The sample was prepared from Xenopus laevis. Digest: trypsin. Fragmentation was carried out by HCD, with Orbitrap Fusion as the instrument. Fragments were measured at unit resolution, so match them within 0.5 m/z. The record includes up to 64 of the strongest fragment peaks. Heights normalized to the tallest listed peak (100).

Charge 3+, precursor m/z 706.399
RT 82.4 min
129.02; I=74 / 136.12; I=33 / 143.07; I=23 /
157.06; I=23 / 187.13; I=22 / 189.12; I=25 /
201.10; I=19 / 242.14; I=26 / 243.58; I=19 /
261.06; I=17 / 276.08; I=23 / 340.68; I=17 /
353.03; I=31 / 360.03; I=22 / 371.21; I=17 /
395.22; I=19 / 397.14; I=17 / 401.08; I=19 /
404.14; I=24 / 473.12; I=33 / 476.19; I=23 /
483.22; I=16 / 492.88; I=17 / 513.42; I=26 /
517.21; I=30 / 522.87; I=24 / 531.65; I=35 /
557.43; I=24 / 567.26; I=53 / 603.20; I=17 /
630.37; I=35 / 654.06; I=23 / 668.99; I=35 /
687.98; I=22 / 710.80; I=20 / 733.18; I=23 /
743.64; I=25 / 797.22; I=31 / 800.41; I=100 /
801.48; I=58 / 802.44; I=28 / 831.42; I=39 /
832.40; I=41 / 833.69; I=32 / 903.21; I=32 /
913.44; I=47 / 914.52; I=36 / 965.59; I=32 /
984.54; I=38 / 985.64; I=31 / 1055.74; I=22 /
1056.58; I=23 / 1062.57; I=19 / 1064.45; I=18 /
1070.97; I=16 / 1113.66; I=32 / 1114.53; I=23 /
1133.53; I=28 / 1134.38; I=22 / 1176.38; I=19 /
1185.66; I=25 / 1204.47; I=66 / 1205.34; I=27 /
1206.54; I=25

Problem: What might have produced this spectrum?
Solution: STPREFLCQAALGLILKEK
Confidence: 0.99

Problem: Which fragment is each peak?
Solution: 129.02 y1-H2O, 189.12 b2, 276.08 y2, 395.22 y11³⁺, 404.14 y3, 492.88 y9²⁺, 517.21 y4, 522.87 b9-H2O²⁺, 531.65 b9²⁺, 567.26 b10²⁺, 603.20 b11²⁺, 630.37 y5, 687.98 b13²⁺, 800.41 y7, 801.48 y7 M+1, 831.42 b7, 913.44 y8, 984.54 y9, 1133.53 b10, 1134.38 b10 M+1, 1204.47 b11, 1205.34 b11 M+1

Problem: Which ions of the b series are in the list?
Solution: b2, b7, b9, b10, b11 and b13.

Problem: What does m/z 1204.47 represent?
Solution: What appears at m/z 1204.47 is b11, namely the first 11 residues (STPREFLCQAA), charge 1+.

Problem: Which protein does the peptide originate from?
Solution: Methylcrotonoyl-CoA carboxylase subunit alpha, mitochondrial (mccc1.S, Q6GMB7), residues 496 to 514.